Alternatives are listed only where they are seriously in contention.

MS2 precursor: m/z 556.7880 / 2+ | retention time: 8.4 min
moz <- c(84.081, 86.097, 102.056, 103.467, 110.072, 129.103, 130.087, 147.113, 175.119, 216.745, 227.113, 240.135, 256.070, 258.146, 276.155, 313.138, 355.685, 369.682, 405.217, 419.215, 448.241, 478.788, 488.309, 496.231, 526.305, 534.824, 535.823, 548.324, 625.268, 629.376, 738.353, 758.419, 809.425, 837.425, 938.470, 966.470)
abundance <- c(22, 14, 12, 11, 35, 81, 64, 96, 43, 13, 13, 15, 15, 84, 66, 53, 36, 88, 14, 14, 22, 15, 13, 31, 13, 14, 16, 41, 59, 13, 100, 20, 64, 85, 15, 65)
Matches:
- SRHDELVEK, confident
PTMs: none; Molecular formula: C46H77N15O17; Monoisotopic mass: 1111.5622 Da; Matched intensity: 78%; Cleavages seen: 5 of 8; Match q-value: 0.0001; Source protein: Aldehyde dehydrogenase (FRAAL4114, Q0RIB4); Order not shown by the fragments: S1-D4
Peak annotations: 84.081 [imm. K-NH3] | 86.097 [imm. L/I] | 102.056 [imm. E] | 110.072 [imm. H] | 129.103 [y1-H2O] | 130.087 [y1-NH3] | 147.113 [y1] | 227.113 [b2-NH3] | 258.146 [y2-H2O] | 276.155 [y2] | 313.138 [b5++] | 369.682 [b6++] | 419.215 [b7++] | 488.309 [y4] | 496.231 [b4] | 625.268 [b5] | 738.353 [b6] | 809.425 [a7] | 837.425 [b7] | 938.470 [a8] | 966.470 [b8]

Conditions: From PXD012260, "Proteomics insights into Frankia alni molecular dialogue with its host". The analysed material came from Frankia alni ACN14a. Sample conditions: strain: ACN14a. Proteins were subjected to digestion with trypsin. Instrument of acquisition: Q Exactive.